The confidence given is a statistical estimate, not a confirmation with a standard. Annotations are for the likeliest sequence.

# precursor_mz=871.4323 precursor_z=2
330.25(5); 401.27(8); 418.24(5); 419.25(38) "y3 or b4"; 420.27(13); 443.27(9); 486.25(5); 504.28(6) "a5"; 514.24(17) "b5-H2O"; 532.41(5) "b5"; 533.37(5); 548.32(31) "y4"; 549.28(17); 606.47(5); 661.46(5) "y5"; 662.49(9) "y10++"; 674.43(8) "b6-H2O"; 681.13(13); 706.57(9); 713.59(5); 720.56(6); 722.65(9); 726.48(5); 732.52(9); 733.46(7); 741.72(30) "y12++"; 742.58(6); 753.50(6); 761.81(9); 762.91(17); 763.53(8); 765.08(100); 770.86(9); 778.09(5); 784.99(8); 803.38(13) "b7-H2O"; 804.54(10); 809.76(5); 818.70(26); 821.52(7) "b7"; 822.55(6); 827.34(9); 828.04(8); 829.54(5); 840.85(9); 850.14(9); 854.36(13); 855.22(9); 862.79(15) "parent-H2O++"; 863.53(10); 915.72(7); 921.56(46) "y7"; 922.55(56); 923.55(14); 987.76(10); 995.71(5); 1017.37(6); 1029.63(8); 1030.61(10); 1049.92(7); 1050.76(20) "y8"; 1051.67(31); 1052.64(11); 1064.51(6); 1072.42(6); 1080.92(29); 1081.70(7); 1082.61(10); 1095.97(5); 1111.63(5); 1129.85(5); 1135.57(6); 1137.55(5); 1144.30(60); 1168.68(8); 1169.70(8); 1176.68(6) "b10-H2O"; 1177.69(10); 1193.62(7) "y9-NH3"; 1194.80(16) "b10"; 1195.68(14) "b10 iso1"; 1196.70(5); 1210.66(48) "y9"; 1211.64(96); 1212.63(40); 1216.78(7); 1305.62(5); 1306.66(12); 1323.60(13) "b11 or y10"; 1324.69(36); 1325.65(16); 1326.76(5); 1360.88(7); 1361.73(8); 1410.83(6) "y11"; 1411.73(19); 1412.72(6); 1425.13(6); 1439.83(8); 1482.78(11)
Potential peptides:
1. FLASIC[Carbamidomethyl]EPYLEPFR | 99%
Formula: C82H120N18O22S; Organism: Bacillus subtilis; Measured neutral mass: 1740.850 Da; Order taken from the database: F1-L2, P8-Y9, E11-R14

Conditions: The analysed material came from Bacillus subtilis subsp. subtilis str. 168. Digestion: trypsin. Which fragmentation method? CID. Fragment m/z values are accurate only to about 0.5.